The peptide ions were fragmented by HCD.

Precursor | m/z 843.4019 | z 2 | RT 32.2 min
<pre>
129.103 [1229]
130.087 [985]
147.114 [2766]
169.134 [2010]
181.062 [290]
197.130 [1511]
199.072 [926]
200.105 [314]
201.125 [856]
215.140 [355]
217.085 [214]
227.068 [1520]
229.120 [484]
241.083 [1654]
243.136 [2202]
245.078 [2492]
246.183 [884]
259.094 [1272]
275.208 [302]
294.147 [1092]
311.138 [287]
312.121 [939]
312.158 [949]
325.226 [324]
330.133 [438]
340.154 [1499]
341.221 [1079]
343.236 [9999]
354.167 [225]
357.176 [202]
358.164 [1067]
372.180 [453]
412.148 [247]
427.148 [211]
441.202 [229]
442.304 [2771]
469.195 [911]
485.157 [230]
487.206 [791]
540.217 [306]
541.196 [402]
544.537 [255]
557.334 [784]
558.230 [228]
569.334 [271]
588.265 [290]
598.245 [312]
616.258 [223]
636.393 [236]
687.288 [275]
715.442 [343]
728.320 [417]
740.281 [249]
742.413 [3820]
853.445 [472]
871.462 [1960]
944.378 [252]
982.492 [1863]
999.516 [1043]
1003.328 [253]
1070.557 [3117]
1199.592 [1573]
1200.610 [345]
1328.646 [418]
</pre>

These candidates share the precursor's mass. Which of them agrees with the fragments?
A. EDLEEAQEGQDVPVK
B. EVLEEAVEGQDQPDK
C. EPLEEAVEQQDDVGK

A, EDLEEAQEGQDVPVK.

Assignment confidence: near certain, 99%
Peak labels:
mz,ion
147.114,y1
246.183,y2
343.236,y3
442.304,y4
557.334,y5
742.413,y7
871.462,y8
999.516,y9
1070.557,y10
1199.592,y11
1328.646,y12
245.078,b2
358.164,b3
487.206,b4
616.258,b5
687.288,b6
129.103,y1-H2O
130.087,y1-NH3
325.226,y3-H2O
853.445,y8-H2O
982.492,y9-NH3
227.068,b2-H2O
340.154,b3-H2O
469.195,b4-H2O
598.245,b5-H2O
217.085,a2
169.134,VP-CO internal
197.130,VP internal
200.105,AQ internal
201.125,DL-CO internal
215.140,LE-CO internal
229.120,DL internal
241.083,EE-H2O internal
243.136,LE internal
259.094,EE internal
312.121,EEA-H2O internal
312.158,DVP internal
330.133,EEA internal
354.167,LEE-H2O internal
372.180,LEE internal